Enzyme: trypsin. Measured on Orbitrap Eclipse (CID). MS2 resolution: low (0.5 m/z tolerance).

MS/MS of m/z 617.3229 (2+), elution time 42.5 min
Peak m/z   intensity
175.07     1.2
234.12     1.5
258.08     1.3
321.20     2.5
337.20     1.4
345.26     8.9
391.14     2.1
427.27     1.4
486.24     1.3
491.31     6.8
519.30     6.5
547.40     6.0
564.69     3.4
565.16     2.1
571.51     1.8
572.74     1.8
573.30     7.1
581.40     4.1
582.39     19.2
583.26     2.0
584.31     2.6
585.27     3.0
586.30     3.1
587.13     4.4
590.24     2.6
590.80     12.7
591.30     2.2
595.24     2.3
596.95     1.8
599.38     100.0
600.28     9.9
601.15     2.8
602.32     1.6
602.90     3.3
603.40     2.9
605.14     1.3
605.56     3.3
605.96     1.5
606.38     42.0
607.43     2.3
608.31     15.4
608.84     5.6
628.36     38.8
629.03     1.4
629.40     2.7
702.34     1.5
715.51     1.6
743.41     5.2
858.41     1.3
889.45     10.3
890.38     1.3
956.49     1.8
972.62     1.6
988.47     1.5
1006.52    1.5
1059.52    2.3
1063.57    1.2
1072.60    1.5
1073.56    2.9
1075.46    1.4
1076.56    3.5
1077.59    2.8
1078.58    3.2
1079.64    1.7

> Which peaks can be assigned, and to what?
345.26 is y3 +VAR; 628.36 is y6 +PAD; 743.41 is y7 +D; 491.31 is b2 +(tmtpro)-AD; 606.38 is b3 +D; 889.45 is b6 +PAD; 988.47 is b7 +V; 1059.52 is b8 +A; 608.31 is precursor-H2O^2; 607.43 is b3 M+1; 890.38 is b6 M+1

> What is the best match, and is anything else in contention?
  (tmtpro)-ADDPADVAR | very high

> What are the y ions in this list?
y3, y6 and y7.

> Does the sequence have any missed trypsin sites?
No missed cleavages.